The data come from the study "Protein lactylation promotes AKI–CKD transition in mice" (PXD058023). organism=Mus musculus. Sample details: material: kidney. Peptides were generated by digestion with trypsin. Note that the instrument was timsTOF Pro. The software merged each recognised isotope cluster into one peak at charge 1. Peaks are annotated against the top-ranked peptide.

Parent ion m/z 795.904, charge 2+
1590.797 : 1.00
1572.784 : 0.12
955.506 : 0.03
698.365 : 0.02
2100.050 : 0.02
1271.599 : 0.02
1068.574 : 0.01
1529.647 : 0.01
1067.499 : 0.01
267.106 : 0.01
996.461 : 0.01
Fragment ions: 267.106 [b2], 698.365 [y6], 955.506 [y8], 1068.574 [y9], 1590.797 [p]
Call: EHQQLGK(+72.02)GAFTFR (40%); else none of these (60%)
Measured neutral mass: 1589.793 Da